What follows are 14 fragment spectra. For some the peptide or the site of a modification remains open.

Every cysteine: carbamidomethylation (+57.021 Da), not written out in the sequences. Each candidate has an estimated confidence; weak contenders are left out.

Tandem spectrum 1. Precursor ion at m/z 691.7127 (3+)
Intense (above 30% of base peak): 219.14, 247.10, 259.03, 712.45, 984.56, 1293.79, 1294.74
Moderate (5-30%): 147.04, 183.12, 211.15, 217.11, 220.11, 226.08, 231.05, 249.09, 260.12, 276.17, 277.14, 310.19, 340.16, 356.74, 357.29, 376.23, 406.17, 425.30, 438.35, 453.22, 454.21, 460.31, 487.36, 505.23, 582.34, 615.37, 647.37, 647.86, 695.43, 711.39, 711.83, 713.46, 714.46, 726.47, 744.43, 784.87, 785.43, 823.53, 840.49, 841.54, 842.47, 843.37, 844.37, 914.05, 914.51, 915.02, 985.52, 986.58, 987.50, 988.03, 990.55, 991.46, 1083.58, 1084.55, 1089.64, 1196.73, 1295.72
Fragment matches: no ion series assigned
Candidate: none found

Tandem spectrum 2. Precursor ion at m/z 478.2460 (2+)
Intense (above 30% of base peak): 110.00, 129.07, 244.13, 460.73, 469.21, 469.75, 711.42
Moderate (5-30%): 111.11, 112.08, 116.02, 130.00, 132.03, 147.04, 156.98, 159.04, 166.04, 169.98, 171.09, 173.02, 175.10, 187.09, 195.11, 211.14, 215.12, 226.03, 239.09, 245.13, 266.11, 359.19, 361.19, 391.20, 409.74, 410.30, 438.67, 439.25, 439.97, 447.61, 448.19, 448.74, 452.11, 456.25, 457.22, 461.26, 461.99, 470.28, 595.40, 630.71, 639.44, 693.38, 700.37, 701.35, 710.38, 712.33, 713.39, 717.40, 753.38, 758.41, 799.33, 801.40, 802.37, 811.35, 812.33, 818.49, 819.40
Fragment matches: no ion series assigned
Candidate: unassigned

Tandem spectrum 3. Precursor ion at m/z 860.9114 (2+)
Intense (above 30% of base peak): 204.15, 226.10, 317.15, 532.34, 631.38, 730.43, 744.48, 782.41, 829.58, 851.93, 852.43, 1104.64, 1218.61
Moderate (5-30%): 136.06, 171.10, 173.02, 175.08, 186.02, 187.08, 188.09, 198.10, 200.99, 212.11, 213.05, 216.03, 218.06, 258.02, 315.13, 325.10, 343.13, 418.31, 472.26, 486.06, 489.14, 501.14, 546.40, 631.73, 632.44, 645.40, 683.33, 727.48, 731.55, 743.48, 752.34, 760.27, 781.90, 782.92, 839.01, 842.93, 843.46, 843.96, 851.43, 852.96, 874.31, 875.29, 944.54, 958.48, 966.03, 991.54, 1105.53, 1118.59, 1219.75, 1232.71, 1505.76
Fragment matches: no ion series assigned
Candidate: unassigned

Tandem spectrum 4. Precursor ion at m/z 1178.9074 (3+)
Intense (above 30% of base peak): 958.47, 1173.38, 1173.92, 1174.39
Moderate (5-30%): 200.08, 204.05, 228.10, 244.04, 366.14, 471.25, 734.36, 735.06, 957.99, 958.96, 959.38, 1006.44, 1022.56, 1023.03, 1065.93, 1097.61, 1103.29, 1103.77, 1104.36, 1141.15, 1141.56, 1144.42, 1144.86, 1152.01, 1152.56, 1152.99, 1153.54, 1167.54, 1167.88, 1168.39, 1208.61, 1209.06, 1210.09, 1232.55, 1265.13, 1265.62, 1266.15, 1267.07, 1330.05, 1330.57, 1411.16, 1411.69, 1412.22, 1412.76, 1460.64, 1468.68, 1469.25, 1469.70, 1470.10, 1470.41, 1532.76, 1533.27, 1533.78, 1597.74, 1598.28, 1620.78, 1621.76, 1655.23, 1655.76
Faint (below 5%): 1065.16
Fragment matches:
958.47 → y16²⁺
1152.01 → y19²⁺ +CLD
1209.06 → y20²⁺ +L
1265.13 → y21²⁺ +L
1330.05 → y22²⁺ +E
1411.69 → y23²⁺ +Y
1468.68 → y24²⁺ +D
1532.76 → y25²⁺ +K
1597.74 → y26²⁺ +E
1103.29 → y27³⁺ +N
1141.15 → y28³⁺ +L
228.10 → b2 +NL
471.25 → b4 +NE
1006.44 → b8
1232.55 → b10 +LL
1620.78 → b13 +CLD
1023.03 → b17-H2O²⁺
200.08 → a2
1621.76 → b13 13C
Candidate: NLNEKDYELLCLDGTRKPVE[Methyl]EYANCHLAR
Confidence in the match: 0.15
Alternatives: NLNEKDYELLCLDGTRKPVEE[Methyl]YANCHLAR (0.15); NLNEKDYELLCLDGTR[Methyl]KPVEEYANCHLAR (0.10)

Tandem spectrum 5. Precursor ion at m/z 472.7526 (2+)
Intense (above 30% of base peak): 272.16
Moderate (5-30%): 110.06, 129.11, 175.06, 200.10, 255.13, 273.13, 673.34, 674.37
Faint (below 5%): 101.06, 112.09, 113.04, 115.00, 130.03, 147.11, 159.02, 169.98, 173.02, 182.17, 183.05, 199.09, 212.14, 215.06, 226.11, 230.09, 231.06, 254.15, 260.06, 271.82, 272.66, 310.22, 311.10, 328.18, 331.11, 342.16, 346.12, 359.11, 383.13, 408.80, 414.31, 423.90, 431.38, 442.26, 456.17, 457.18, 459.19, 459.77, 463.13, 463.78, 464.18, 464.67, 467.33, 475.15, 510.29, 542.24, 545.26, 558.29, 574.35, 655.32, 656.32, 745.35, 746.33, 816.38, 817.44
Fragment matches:
175.06 → y1 +R
272.16 → y2 +P
745.35 → y6
816.38 → y7 +A
200.10 → b2 +KA
328.18 → b3 +Q
459.19 → b4 +M
558.29 → b5 +V
673.34 → b6 +D
254.15 → y2-H2O
255.13 → y2-NH3
310.22 → b3-H2O
442.26 → b4-NH3
656.32 → b6-NH3
101.06 → a1
674.37 → b6 13C
746.33 → y6 13C
817.44 → y7 13C
Candidate: KAQMVDPR
Confidence in the match: 0.99
Molecular formula: C39H69N13O12S | Protein: Matrix metalloproteinase-9 (MMP9, P14780)

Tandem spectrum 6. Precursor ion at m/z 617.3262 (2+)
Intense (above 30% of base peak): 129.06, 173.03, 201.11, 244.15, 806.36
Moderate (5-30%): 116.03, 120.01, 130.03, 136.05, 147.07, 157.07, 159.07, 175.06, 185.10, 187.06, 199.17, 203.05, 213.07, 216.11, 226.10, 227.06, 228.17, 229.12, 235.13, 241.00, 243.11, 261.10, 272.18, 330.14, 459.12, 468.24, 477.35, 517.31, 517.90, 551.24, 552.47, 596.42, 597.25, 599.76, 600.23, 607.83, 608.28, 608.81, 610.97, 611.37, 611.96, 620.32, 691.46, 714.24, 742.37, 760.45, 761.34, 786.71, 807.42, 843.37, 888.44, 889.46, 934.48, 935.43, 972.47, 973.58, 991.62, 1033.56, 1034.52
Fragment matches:
147.07 → y1 +K
261.10 → y2 +N
477.35 → y4 +SE
620.32 → y5 +E[Methyl]
806.36 → y6 +W
934.48 → y7 +K
1033.56 → y8 +V
517.31 → y8²⁺
201.11 → b2 +SL
129.06 → y1-H2O
243.11 → y2-H2O
244.15 → y2-NH3
596.42 → b5-H2O
173.03 → a2
272.18 → a3
608.28 → prec-H2O²⁺
159.07 → imm. W
807.42 → y6 13C
935.43 → y7 13C
1034.52 → y8 13C
Candidate: SLVKWE[Methyl]SENK
Confidence in the match: 0.85
Molecular formula: C55H88N14O18 | Protein: Cellular retinoic acid-binding protein 2 (CRABP2, P29373)

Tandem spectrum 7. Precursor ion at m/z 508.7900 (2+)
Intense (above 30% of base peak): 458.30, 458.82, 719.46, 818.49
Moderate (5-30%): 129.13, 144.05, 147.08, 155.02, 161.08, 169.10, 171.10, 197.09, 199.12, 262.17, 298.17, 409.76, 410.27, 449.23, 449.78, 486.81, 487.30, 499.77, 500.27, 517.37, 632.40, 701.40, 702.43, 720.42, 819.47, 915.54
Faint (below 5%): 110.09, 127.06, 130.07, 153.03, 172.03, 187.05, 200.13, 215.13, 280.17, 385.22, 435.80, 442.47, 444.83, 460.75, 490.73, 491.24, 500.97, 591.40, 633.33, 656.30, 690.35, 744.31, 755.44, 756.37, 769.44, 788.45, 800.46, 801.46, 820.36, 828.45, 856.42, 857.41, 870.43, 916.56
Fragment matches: no ion series assigned
Candidate: not identified

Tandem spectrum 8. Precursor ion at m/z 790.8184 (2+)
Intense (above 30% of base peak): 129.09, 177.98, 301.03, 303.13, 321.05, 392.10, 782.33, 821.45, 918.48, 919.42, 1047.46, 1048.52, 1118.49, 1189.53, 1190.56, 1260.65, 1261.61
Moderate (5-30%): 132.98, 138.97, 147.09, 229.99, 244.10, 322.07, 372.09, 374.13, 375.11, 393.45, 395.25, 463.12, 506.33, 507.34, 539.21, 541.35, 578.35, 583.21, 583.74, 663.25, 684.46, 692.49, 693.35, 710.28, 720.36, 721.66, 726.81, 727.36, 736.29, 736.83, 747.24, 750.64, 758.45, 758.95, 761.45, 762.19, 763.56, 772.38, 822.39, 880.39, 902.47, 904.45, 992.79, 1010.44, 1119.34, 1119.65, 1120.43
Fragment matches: no ion series assigned
Candidate: unassigned

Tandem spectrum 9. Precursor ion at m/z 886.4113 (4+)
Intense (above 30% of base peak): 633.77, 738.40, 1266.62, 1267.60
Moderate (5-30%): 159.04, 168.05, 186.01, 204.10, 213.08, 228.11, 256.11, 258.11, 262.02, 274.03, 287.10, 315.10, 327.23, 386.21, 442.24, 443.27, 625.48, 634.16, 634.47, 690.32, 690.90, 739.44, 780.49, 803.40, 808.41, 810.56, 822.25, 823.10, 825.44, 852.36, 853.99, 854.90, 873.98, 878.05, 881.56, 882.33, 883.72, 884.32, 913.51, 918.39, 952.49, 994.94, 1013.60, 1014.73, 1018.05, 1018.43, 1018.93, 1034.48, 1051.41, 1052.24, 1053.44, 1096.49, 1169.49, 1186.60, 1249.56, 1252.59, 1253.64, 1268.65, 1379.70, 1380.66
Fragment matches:
204.10 → y2 +GK
228.11 → y4²⁺ +NH
738.40 → y6 +PW
881.56 → y7 +E[Methyl]
952.49 → y8 +A
1169.49 → y10 +GC
1266.62 → y11 +P
633.77 → y11²⁺
1379.70 → y12 +L
690.32 → y12²⁺
1053.44 → y28³⁺
258.11 → b3 +SAV
386.21 → b4 +Q
443.27 → b5 +G
780.49 → b8 +PPE[Methyl]
1051.41 → b10 +RD
1249.56 → y11-NH3
918.39 → b9-H2O
1034.48 → b10-NH3 or y27³⁺
739.44 → y6 13C
1052.24 → b10 13C
1267.60 → y11 13C
1380.66 → y12 13C
Candidate: SAVQGPPE[Methyl]RDLCGCYSVSSVLPGCAE[Methyl]PWNHGK
Confidence in the match: 0.45
Alternatives: SAVQGPPER[Methyl]DLCGCYSVSSVLPGCAE[Methyl]PWNHGK (0.25); SAVQGPPERD[Methyl]LCGCYSVSSVLPGCAE[Methyl]PWNHGK (0.15)
Protein: Immunoglobulin heavy constant alpha 1 (IGHA1, P01876)

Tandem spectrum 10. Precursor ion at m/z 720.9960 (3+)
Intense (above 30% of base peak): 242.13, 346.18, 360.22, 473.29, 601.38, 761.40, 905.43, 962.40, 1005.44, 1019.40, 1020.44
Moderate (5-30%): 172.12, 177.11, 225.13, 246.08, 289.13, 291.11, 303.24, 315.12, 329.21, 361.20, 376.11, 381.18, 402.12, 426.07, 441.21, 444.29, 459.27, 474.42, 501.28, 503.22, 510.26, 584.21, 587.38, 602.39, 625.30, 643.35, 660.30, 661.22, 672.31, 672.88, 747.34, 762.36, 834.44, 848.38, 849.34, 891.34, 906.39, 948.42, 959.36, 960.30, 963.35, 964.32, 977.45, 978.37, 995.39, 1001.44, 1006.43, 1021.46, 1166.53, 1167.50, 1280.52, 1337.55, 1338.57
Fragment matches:
246.08 → y2 +GR[Methyl]
303.24 → y3 +G
360.22 → y4 +G
473.29 → y5 +L
601.38 → y6 +Q
761.40 → y7 +C
381.18 → y7²⁺
848.38 → y8 +S
905.43 → y9 +G
962.40 → y10 +G
1019.40 → y11 +G
510.26 → y11²⁺
1166.53 → y12 +F
1280.52 → y14 +GG
1337.55 → y15 +G
960.30 → y21²⁺
242.13 → b2 +LQ
329.21 → b3 +S
503.22 → b5 +SS
441.21 → b9²⁺
995.39 → b11 +GG
172.12 → y1-NH3
1001.44 → y11-H2O
501.28 → y11-H2O²⁺
660.30 → y15-H2O²⁺
225.13 → b2-NH3
643.35 → b7-H2O
977.45 → b11-H2O
361.20 → y4 13C
474.42 → y5 13C
602.39 → y6 13C
762.36 → y7 13C
849.34 → y8 13C
906.39 → y9 13C
963.35 → y10 13C
978.37 → b11-H2O 13C
1020.44 → y11 13C
1167.50 → y12 13C
1338.57 → y15 13C
Candidate: LQSSSASYGGGFGGGSCQLGGGR[Methyl]
Confidence in the match: 0.90
Molecular formula: C88H137N29O33S | Protein: Keratin, type I cytoskeletal 13 (KRT13, P13646)

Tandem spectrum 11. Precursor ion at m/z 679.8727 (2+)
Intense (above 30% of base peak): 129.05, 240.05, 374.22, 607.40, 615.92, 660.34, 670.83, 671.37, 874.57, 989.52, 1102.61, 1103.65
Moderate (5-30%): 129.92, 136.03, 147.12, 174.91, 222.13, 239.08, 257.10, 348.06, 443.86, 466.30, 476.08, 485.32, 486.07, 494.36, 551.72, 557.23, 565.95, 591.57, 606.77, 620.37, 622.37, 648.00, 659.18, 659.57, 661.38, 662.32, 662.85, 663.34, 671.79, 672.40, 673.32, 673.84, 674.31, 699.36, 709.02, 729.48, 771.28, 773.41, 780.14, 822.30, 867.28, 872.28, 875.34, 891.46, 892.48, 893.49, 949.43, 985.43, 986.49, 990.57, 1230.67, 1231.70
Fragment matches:
374.22 → y3 +K[Methyl]GR
660.34 → y6 +GND
773.41 → y7 +L
874.57 → y8 +T
989.52 → y9 +D
1102.61 → y10 +L
1230.67 → y11 +Q
615.92 → y11²⁺
257.10 → b2 +KQ
485.32 → b4 +LD
699.36 → b6 +TL
985.43 → b9 +GND
239.08 → b2-H2O
240.05 → b2-NH3
670.83 → prec-H2O²⁺
986.49 → b9 13C
990.57 → y9 13C
1103.65 → y10 13C
1231.70 → y11 13C
Candidate: KQLDTLGNDK[Methyl]GR
Confidence in the match: 0.75
Alternatives: KQLDTLGNDKGR[Methyl] (0.10)
Protein: Keratin, type II cytoskeletal 4 (KRT4, P19013)

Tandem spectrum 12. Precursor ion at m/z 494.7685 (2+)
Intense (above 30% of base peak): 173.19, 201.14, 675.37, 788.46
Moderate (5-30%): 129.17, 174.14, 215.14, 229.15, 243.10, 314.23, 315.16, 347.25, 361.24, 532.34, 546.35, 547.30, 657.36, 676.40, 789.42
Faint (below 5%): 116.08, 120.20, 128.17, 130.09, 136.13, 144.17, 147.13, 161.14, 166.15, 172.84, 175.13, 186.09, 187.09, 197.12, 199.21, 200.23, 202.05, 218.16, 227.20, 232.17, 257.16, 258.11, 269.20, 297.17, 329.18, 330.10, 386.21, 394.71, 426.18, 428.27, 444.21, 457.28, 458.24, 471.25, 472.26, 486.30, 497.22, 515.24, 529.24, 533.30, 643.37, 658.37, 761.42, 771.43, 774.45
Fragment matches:
147.13 → y1 +K
218.16 → y2 +A
347.25 → y3 +E
532.34 → y5 +NA
675.37 → y6 +E[Methyl]
788.46 → y7 +L
201.14 → b2 +SL
314.23 → b3 +L
457.28 → b4 +E[Methyl]
129.17 → y1-H2O
515.24 → y5-NH3
657.36 → y6-H2O
173.19 → a2
533.30 → y5 13C
676.40 → y6 13C
789.42 → y7 13C
Candidate: SLLE[Methyl]NAEAK
Confidence in the match: 0.90
Molecular formula: C42H73N11O16 | Protein: Zinc finger protein 462 (ZNF462, Q96JM2)

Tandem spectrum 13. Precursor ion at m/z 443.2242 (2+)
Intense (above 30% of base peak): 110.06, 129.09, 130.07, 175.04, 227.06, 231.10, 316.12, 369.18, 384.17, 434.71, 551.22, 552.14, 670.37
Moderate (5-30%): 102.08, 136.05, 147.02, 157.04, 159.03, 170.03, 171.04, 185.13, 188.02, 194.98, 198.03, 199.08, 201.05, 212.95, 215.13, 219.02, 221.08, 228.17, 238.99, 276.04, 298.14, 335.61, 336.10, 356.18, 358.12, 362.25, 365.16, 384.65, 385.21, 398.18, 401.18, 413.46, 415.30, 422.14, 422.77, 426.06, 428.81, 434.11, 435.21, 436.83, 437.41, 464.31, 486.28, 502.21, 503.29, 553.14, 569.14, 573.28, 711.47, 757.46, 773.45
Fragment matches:
175.04 → y1 +R
415.30 → y3 +PE[Methyl]
502.21 → y4 +S
573.28 → y5 +A
670.37 → y6 +P
757.46 → y7 +S
384.17 → b4
157.04 → y1-H2O
398.18 → y3-NH3
198.03 → b2-H2O
199.08 → b2-NH3
551.22 → b6-NH3
188.02 → a2
434.11 → prec-H2O²⁺
552.14 → b6-NH3 13C
Candidate: QSPASPE[Methyl]R
Confidence in the match: 0.85
Molecular formula: C36H60N12O14 | Protein: Keratin, type I cytoskeletal 13 (KRT13, P13646)

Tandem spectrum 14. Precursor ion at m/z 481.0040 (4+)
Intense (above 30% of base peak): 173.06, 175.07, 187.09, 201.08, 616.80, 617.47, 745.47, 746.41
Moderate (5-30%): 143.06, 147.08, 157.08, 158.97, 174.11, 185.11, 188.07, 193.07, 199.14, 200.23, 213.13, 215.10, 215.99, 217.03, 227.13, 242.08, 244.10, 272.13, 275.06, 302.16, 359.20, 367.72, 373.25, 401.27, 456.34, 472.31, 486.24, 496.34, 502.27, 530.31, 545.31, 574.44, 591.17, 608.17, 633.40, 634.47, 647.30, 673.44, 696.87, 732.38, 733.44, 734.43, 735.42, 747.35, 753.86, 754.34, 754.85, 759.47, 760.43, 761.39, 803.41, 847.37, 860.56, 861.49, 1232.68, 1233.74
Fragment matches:
175.07 → y1 +R
502.27 → y4 +AQK
759.47 → y6 +E[Methyl]N
860.56 → y7 +T
1232.68 → y10 +PFK
616.80 → y10²⁺
696.87 → y11²⁺ +C
754.34 → y12²⁺ +N
201.08 → b2 +TV
302.16 → b3 +T
157.08 → y1-H2O
608.17 → y10-H2O²⁺
173.06 → a2
861.49 → y7 13C
1233.74 → y10 13C
Candidate: TVTINCPFKTE[Methyl]NAQKR
Confidence in the match: 0.55
Alternatives: TVTINCPFK[Methyl]TENAQKR (0.15); TVTINCPFKTENAQK[Methyl]R (0.05)

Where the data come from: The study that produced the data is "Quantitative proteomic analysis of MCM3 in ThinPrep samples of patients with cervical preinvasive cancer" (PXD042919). In terms of species, the sample is from Homo sapiens. Pilot clinical proteomics study testing whether proteins measured in residual ThinPrep cervical cytology samples (notably MCM3 and EVPL) can discriminate women with no lesion (NILM), ASC-US and low-grade lesion or worse (≥LSIL). These runs are the label-free DDA shotgun analyses of individual patient ThinPrep samples, measured in monthly batches on two Orbitrap instruments; targeted PRM was used for quantification. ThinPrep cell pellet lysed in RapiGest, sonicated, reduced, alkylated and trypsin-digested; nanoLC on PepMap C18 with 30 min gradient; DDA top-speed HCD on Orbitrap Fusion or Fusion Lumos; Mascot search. Enzyme: trypsin. Fragment masses are of low resolution, good to about 0.5 m/z.